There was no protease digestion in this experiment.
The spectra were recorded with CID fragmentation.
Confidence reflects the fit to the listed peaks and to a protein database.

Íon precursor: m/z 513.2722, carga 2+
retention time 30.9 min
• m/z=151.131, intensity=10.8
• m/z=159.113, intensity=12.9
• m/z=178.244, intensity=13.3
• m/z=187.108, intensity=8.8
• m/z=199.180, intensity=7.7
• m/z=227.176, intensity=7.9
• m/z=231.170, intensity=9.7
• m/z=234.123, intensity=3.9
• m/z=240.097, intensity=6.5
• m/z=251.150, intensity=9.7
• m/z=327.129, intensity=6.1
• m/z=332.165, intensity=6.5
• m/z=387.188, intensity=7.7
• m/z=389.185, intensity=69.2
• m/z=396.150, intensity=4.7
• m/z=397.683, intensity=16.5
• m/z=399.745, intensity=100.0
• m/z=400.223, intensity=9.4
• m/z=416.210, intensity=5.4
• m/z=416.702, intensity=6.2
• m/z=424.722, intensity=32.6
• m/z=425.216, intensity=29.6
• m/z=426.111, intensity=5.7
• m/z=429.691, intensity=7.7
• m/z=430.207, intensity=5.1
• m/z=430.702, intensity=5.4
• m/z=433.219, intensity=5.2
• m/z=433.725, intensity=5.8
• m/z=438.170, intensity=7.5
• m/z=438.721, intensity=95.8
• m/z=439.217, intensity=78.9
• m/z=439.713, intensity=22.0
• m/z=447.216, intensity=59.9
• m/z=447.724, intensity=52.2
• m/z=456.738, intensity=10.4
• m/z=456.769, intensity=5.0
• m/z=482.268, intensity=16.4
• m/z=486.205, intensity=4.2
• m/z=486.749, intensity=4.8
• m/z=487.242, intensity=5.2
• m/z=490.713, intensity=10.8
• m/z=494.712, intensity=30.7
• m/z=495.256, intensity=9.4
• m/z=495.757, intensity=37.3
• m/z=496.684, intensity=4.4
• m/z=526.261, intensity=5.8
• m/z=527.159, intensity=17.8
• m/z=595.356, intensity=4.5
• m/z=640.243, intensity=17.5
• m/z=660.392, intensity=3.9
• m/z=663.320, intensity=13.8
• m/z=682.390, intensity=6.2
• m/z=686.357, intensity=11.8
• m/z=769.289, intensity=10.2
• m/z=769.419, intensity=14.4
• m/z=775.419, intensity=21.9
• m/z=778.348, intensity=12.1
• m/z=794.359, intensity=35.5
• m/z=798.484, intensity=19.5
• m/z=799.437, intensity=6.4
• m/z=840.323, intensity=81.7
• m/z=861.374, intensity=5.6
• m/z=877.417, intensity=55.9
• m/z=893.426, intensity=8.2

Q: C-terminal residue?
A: Residue: leucine or isoleucine (L/I).

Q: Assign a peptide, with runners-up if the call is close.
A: QQSSIHNVL (0.99)

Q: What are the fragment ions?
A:
- 438.721: b8-H2O++
- 389.185: b7-H2O++
- 877.417: b8-NH3+
- 447.724: b8++
- 425.216: internal SSIH
- 482.268: y4+
- 769.419: y7+
- 663.320: b6-H2O+
- 778.348: b7-NH3+
- 231.170: y2+
- 240.097: b2-NH3+
- 332.165: b6-H2O++
- 682.390: y6+
- 327.129: b3-NH3+
- 526.261: b5-H2O+
- 595.356: y5+